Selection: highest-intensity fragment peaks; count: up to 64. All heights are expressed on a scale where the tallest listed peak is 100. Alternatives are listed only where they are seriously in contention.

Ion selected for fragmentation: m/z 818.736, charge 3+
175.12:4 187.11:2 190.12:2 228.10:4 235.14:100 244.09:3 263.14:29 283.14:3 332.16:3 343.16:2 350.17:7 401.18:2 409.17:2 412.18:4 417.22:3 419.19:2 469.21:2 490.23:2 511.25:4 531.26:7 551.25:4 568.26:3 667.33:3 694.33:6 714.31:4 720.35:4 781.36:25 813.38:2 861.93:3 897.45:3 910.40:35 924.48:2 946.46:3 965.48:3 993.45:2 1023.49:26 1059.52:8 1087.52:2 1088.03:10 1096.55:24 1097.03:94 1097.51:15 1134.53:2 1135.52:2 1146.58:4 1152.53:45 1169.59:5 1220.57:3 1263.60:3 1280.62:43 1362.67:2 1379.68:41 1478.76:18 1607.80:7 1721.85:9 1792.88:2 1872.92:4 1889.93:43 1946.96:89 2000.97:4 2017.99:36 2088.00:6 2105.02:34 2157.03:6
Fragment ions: 175.12 (y1+), 187.11 (internal-VS), 235.14 (a2+), 244.09 (internal-NE), 263.14 (b2+), 283.14 (internal-PAN), 332.16 (b3-H2O+), 343.16 (internal-NEV), 350.17 (b3+), 412.18 (internal-PANE), 417.22 (y4+), 419.19 (b4-H2O+), 490.23 (b5-H2O+), 511.25 (internal-PANEV), 531.26 (y5+), 694.33 (y6+), 781.36 (y7+), 910.40 (y8+), 965.48 (y18-NH3++), 1023.49 (y9+), 1087.52 (y21-H2O++), 1088.03 (y21-NH3++), 1096.55 (y21++), 1134.53 (y10-H2O+), 1135.52 (y10-NH3+), 1152.53 (y10+), 1263.60 (y11-NH3+), 1280.62 (y11+), 1362.67 (y12-NH3+), 1379.68 (y12+), 1478.76 (y13+), 1607.80 (y14+), 1721.85 (y15+), 1792.88 (y16+), 1872.92 (y17-NH3+), 1889.93 (y17+), 1946.96 (y18+), 2000.97 (y19-NH3+), 2017.99 (y19+), 2088.00 (y20-NH3+), 2105.02 (y20+)
ID: YVSSAGPANEVVKEIESYNNGAR
Certainty: very high
Runners-up: n/a
Molecular formula: C105H164N30O38
Theoretical neutral mass: 2453.1823 Da
Intensity explained: 79%
Backbone bonds with an ion: 19 of 22
Source protein: Putative tetrahydroxynaphthalene reductase (teh, A7DWM4)
Protein positions: 43-65
Protein's organism: Sordaria macrospora
Order not shown by the fragments: Y1-V2, N20-A22

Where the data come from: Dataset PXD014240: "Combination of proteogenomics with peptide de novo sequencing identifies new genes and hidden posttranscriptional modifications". In terms of species, the sample is from Sordaria macrospora. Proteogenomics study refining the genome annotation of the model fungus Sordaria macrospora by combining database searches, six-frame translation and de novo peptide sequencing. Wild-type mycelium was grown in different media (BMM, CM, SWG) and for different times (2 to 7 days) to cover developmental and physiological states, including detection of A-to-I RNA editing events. The sample: strain: R19027 (wild type); genotype: wild type; genome: PRJNA391581; material: mycelium; time: 7 days; medium: BMM liquid medium; method: trypsin digestion, pH 8. The peptides come from proteins digested with trypsin.